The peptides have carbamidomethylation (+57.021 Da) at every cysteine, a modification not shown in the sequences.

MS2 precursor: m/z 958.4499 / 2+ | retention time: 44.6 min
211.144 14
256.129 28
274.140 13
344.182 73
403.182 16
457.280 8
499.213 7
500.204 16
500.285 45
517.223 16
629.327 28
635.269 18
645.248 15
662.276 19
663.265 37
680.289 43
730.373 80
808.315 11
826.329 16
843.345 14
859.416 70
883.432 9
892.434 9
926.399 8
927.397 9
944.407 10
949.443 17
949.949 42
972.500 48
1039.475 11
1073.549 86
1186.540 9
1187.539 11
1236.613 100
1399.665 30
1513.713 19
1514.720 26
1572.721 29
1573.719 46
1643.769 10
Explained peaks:
y3	344.182
y4	500.285
y5	629.327
y6	730.373
y7	859.416
y8	972.500
y9	1073.549
y10	1236.613
y11	1399.665
y12	1513.713
b3	274.140
b4	403.182
b5	517.223
b6	680.289
b7	843.345
b8	944.407
b13	1572.721
b3-H2O	256.129
b5-H2O	499.213
b5-NH3	500.204
b6-H2O	662.276
b6-NH3	663.265
b7-NH3	826.329
b9-H2O	1039.475
precursor-H2O^2	949.443
int(PL)	211.144
y12 M+1	1514.720
b13 M+1	1573.719
Putative peptide: SSVENYYTLETERPLD
Certainty: 99%
PTMs: none; Matched intensity: 86%; Species: Homo sapiens; Observed mass: 1914.885 Da

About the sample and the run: Sample from Homo sapiens. Frag. method: HCD.